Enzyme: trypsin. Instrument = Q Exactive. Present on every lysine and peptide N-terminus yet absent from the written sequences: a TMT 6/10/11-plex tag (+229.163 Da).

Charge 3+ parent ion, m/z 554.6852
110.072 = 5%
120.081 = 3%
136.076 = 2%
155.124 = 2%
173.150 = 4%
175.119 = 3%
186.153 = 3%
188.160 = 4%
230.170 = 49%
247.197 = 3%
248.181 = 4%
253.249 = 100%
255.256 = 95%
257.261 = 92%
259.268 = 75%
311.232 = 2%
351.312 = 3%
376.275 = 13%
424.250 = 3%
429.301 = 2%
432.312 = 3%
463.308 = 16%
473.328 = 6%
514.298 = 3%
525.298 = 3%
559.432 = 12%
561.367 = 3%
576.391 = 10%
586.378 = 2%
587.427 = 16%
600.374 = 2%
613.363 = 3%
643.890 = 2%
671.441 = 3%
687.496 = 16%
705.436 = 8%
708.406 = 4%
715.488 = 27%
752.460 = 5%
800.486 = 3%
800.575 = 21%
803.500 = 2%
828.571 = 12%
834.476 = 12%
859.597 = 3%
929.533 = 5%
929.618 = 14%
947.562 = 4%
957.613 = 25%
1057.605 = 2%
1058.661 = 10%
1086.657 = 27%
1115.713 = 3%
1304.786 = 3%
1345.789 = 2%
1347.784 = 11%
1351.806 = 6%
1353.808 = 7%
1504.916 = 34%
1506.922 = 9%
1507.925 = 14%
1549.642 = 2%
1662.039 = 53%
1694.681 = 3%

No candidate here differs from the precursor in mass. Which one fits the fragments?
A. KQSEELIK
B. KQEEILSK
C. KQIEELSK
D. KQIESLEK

C, KQIEELSK.

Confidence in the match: very high
Peak assignments:
ion	m/z
y(1)	376.28
y(2)	463.31
y(3)	576.39
y(4)	705.44
y(5)	834.48
y(6)	947.56
b(1)	587.43
b(2)	715.49
b(3)	828.57
b(4)	957.61
b(5)	1086.66
b(6)++	600.37
b(7)++	643.89
y(7)-H2O	1057.61
a(1)	559.43
a(2)	687.50
a(3)	800.58
a(4)	929.62
a(5)	1058.66
p	1662.04
intact tag	230.17